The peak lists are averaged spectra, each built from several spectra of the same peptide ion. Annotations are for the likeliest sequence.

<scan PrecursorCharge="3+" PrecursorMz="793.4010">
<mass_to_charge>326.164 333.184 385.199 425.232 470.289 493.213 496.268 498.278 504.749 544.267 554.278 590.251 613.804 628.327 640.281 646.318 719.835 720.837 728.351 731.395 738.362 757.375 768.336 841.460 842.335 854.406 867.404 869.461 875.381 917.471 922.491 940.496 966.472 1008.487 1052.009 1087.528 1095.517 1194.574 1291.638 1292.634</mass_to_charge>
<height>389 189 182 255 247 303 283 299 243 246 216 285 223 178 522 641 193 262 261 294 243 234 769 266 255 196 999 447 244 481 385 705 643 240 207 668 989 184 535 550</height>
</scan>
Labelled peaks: 333.184: y2+ +WK; 493.213: y3+ +C(cam); 640.281: y4+ +F; 768.336: y5+ +Q; 867.404: y6+ +V; 966.472: y7+ +V; 1095.517: y8+ +E; 1194.574: y9+ +V; 1291.638: y10+ +P; 646.318: y10++; 719.835: y11++ +M(ox); 385.199: b4+; 498.278: b5+ +L; 869.461: b10+; 940.496: b11+ +A; 1087.528: b12+ +M(ox); 738.362: b9-H2O+; 922.491: b11-H2O+; 470.289: a5+; 841.460: a10+; 326.164: internal-PVE; 425.232: internal-PVEV; 1292.634: y10+ iso1
Leading candidate: LVDGLGGSGLAM(ox)PVEVVQFC(cam)WK (0.99)
Modifications: oxidation on M12 and carbamidomethylation on C20
Monoisotopic mass: 2377.1810 Da
Intensity explained: 71%
Bonds covered: 13 of 21

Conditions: Organism(s): Zea mays. The method of fragmentation was CID.